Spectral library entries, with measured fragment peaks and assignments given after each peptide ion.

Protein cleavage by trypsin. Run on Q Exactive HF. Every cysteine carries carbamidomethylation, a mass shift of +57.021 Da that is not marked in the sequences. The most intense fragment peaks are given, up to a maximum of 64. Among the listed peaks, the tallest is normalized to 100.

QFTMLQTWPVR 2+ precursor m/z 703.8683
1) 101.071, 23 [a1]
2) 102.055, 9
3) 104.053, 21 [Imm-M]
4) 110.071, 9
5) 120.081, 41 [Imm-F]
6) 129.102, 15
7) 136.076, 21
8) 147.113, 9
9) 159.091, 22 [Imm-W]
10) 169.098, 15
11) 169.134, 23 [internal PV-CO]
12) 173.128, 9
13) 175.119, 45 [y1]
14) 185.165, 12
15) 187.144, 61
16) 197.129, 19 [internal PV]
17) 213.160, 10
18) 215.139, 88
19) 217.137, 9
20) 230.130, 34
21) 231.113, 42
22) 233.095, 9 [internal TM]
23) 242.149, 12 [internal LQ]
24) 248.139, 59 [a2]
25) 258.125, 29 [b2-H2O]
26) 259.107, 14 [b2-NH3]
27) 276.135, 31 [b2]
28) 314.208, 29
29) 316.163, 8
30) 342.142, 8
31) 354.214, 18 [y3-NH3]
32) 359.171, 22 [b3-H2O]
33) 360.155, 51 [b3-NH3]
34) 371.240, 67 [y3]
35) 377.183, 16 [b3]
36) 397.188, 21
37) 415.198, 27
38) 430.207, 8
39) 473.184, 10
40) 490.210, 12 [b4-H2O]
41) 491.198, 26 [b4-NH3]
42) 529.276, 10 [internal LQTW]
43) 557.320, 36 [y4]
44) 604.281, 10 [b5-NH3]
45) 658.370, 71 [y5]
46) 685.856, 17
47) 694.861, 81 [precursor-H2O^2]
48) 727.347, 8
49) 734.368, 10
50) 742.379, 21
51) 742.880, 37
52) 768.409, 11 [y6-H2O]
53) 769.398, 12 [y6-NH3]
54) 786.426, 89 [y6]
55) 841.398, 12
56) 860.443, 10
57) 899.511, 71 [y7]
58) 954.477, 10
59) 955.473, 13
60) 1030.549, 38 [y8]
61) 1073.592, 10
62) 1131.598, 100 [y9]
63) 1168.588, 8
64) 1278.663, 8 [y10]
Est. probability: 0.99

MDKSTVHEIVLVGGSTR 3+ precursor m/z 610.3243
1) 129.102, 27
2) 130.086, 4
3) 136.075, 5
4) 147.112, 7
5) 173.128, 5 [internal TV-CO]
6) 175.119, 11 [y1]
7) 185.165, 16 [internal IV-CO]
8) 200.139, 5
9) 201.123, 5 [internal TV]
10) 205.064, 5
11) 213.160, 8 [internal IV]
12) 219.080, 6 [a2]
13) 223.155, 5
14) 226.118, 5
15) 239.094, 13
16) 247.074, 8 [b2]
17) 251.149, 6
18) 253.092, 8
19) 285.008, 5
20) 299.062, 13
21) 341.679, 5
22) 355.069, 53
23) 366.175, 4 [internal VHE]
24) 407.200, 6
25) 420.218, 12 [y4]
26) 455.709, 5 [b8-H2O^2]
27) 464.713, 78 [b8^2]
28) 477.242, 100 [y5]
29) 498.746, 4
30) 507.258, 26
31) 512.248, 4 [b9-H2O^2]
32) 514.246, 6
33) 521.255, 39 [b9^2]
34) 554.255, 7
35) 556.793, 13
36) 570.789, 29 [b10^2]
37) 576.310, 74 [y6]
38) 613.332, 4
39) 627.331, 9 [b11^2]
40) 667.336, 4
41) 676.333, 10
42) 682.349, 8
43) 689.393, 75 [y7]
44) 727.897, 6 [y14^2]
45) 788.462, 46 [y8]
46) 791.946, 6 [y15^2]
47) 792.453, 7 [y15^2+i]
48) 795.432, 5
49) 797.379, 5
50) 801.927, 7
51) 849.464, 8 [y16^2]
52) 901.552, 14 [y9]
53) 902.543, 6
54) 910.451, 5
55) 928.415, 11 [b8]
56) 959.482, 5
57) 968.486, 5
58) 969.483, 8
59) 1009.512, 5
60) 1016.572, 20
61) 1041.503, 8 [b9]
62) 1140.572, 9 [b10]
63) 1153.620, 6
64) 1253.656, 5 [b11]
Est. probability: 0.99

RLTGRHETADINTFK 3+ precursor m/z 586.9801
1) 121.084, 2
2) 129.102, 52 [y1-H2O]
3) 130.086, 26 [y1-NH3]
4) 147.100, 2
5) 147.113, 49 [y1]
6) 175.119, 5
7) 185.164, 3
8) 213.159, 10
9) 221.128, 3
10) 244.130, 2
11) 261.156, 18
12) 276.169, 2 [y2-H2O]
13) 292.166, 3
14) 292.685, 3 [b5^2]
15) 294.181, 26 [y2]
16) 352.696, 2 [b6-NH3^2]
17) 357.211, 3
18) 374.240, 20
19) 379.865, 4
20) 395.232, 7 [y3]
21) 425.739, 4 [b7^2]
22) 440.284, 3
23) 441.272, 14
24) 455.571, 4
25) 473.309, 3
26) 474.249, 3
27) 483.250, 4
28) 489.256, 10
29) 509.272, 3 [y4]
30) 522.214, 4
31) 542.339, 3
32) 560.779, 17 [b10-NH3^2]
33) 569.290, 100 [b10^2]
34) 572.305, 8
35) 575.304, 4
36) 580.975, 16 [precursor-H2O^3]
37) 581.307, 48 [precursor-NH3^3]
38) 622.352, 13 [y5]
39) 625.833, 23 [b11^2]
40) 634.842, 3
41) 668.847, 3
42) 674.351, 4 [b12-NH3^2]
43) 674.841, 7
44) 682.855, 62 [b12^2]
45) 710.870, 11
46) 711.366, 30
47) 715.864, 4
48) 719.381, 35 [y6-H2O]
49) 724.373, 51 [b13-H2O^2]
50) 733.378, 43 [b13^2]
51) 770.901, 9
52) 784.394, 4
53) 784.901, 12
54) 792.914, 29 [y14-H2O^2]
55) 797.905, 4 [b14-H2O^2]
56) 798.408, 4 [b14-NH3^2]
57) 806.908, 26 [b14^2]
58) 815.917, 9
59) 850.454, 3 [b7]
60) 881.546, 14
61) 909.461, 3 [y8]
Est. probability: 0.99

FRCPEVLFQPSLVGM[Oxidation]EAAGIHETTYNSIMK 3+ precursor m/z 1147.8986
1) 276.134, 7 [internal FQ]
2) 278.153, 29 [y2]
3) 280.167, 8 [internal PSL-H2O]
4) 298.176, 7 [internal PSL]
5) 411.260, 7
6) 478.271, 8 [y4]
7) 589.297, 16 [b9^2]
8) 592.310, 9 [y5]
9) 612.290, 25 [y10^2]
10) 681.335, 7 [b11^2]
11) 690.301, 7 [b5]
12) 697.341, 12 [y12^2]
13) 728.880, 9 [b12-H2O^2]
14) 729.373, 10 [b12-NH3^2]
15) 732.863, 8 [y13^2]
16) 733.359, 8 [y13^2+i]
17) 755.375, 8 [y6]
18) 768.379, 12 [y14^2]
19) 789.373, 17 [b6]
20) 794.416, 8
21) 822.927, 11
22) 856.424, 11 [y7]
23) 902.456, 27 [b7]
24) 926.932, 10
25) 957.473, 22 [y8]
26) 1049.524, 33 [b8]
27) 1086.514, 29 [y9]
28) 1115.131, 38
29) 1116.113, 7
30) 1132.056, 16
31) 1141.234, 7
32) 1141.563, 23
33) 1177.585, 100 [b9]
34) 1178.056, 11
35) 1187.588, 8
36) 1223.574, 54 [y10]
37) 1242.115, 10
38) 1336.641, 7
39) 1343.665, 9 [b11-H2O]
40) 1361.671, 11 [b11]
41) 1393.681, 32 [y12]
42) 1425.179, 7
43) 1446.738, 6
44) 1452.623, 25
45) 1464.717, 24 [y13]
46) 1474.751, 18 [b12]
47) 1481.710, 6
48) 1516.221, 11
49) 1525.216, 8
50) 1535.751, 17 [y14]
51) 1559.825, 8
52) 1573.261, 14
53) 1587.836, 18
54) 1644.856, 8
55) 1647.784, 12 [y29^2]
56) 1664.796, 12 [y15]
57) 1852.870, 28
58) 1904.942, 8
59) 1965.944, 9
60) 2047.007, 8
61) 2217.128, 12
62) 2219.052, 9
63) 2263.208, 8
64) 2264.085, 9
Est. probability: 0.99

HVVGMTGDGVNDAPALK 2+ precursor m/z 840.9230
1) 129.102, 16 [y1-H2O]
2) 147.112, 14 [y1]
3) 164.117, 5
4) 169.097, 5 [internal AP]
5) 178.053, 6
6) 204.080, 7
7) 209.140, 90 [a2]
8) 214.954, 4
9) 232.074, 18
10) 237.134, 100 [b2]
11) 260.195, 7 [y2]
12) 282.179, 4 [internal PAL]
13) 318.191, 31 [b3-H2O]
14) 336.201, 17 [b3]
15) 345.158, 45
16) 347.154, 3
17) 393.223, 6 [b4]
18) 428.284, 33 [y4]
19) 444.226, 4
20) 497.281, 31
21) 499.325, 25 [y5]
22) 524.265, 4 [b5]
23) 614.344, 4 [y6]
24) 728.390, 4 [y7]
25) 791.396, 7
26) 797.356, 6 [b8]
27) 823.394, 5
28) 831.903, 5 [precursor-H2O^2]
29) 832.398, 6 [precursor-NH3^2]
30) 884.477, 19 [y9]
31) 1056.524, 13 [y11]
32) 1073.482, 14
33) 1157.575, 16 [y12]
34) 1171.559, 4
35) 1172.553, 22
36) 1182.519, 7 [b12]
37) 1235.539, 6 [b13-H2O]
38) 1236.561, 22
39) 1237.527, 5
40) 1253.558, 21 [b13]
41) 1270.602, 4 [y13-H2O]
42) 1345.648, 23 [y14]
43) 1346.631, 17
44) 1444.706, 67 [y15]
Est. probability: 0.99